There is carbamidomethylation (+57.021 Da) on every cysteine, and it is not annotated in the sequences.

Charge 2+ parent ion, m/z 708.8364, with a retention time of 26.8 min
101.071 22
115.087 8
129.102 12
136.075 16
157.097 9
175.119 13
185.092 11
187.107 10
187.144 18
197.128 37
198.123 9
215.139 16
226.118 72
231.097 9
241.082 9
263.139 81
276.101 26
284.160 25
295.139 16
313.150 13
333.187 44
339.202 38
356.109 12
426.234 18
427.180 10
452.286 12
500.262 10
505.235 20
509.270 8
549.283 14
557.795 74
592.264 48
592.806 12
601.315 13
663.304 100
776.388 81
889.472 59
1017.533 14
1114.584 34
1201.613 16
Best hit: EEDVEKPVNNPF [0.55]
Neutral mass: 1415.658 Da
Labelled peaks: 231.097 a(2); 241.082 b(2)-H2O; 263.139 y(2); 356.109 b(3)-H2O

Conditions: Sample origin: Arabidopsis thaliana. Anthers at flower stages 12-15 were collected; proteins were immunoprecipitated via the FLAG or GFP tag and analysed by LC-MS/MS on an LTQ instrument. Sample details: material: anthers; time: flower stage 12-15; genotype: QQS overexpression (35S:QQS-GFP); extract: anti-GFP immunoprecipitation. The digesting enzyme was trypsin. Measured on LTQ (HCD).